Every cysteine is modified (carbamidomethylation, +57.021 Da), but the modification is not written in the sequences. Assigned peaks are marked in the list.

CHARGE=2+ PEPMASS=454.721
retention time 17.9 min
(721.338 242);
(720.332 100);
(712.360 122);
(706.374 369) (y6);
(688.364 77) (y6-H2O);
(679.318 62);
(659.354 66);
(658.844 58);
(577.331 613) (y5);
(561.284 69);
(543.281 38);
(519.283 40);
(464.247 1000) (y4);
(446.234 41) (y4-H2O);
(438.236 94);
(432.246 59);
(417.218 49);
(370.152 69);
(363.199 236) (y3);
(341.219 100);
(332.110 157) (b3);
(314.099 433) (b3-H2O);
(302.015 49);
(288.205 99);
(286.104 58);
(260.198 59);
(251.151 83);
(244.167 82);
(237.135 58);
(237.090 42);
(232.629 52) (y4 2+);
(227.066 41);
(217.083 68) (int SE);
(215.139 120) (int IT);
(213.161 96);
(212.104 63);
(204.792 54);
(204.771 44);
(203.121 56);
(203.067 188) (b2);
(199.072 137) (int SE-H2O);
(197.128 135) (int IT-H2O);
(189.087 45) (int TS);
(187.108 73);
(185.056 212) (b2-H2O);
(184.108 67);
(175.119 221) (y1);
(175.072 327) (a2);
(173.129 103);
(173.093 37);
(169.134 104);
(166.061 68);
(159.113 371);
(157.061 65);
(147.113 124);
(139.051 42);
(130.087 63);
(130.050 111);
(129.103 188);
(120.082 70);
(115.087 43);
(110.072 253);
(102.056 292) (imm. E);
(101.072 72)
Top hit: DSEITSTR 0.99
Theoretical neutral mass: 907.4247 Da; Residues the ladder does not order: D1-S2, S6-T7

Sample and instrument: Biological source: Homo sapiens. Experimental condition: run type: pooled QC; method: Q Exactive HF-X, label-free data-dependent acquisition, unfractionated. The protease here was trypsin. MS2 fragmentation method: HCD.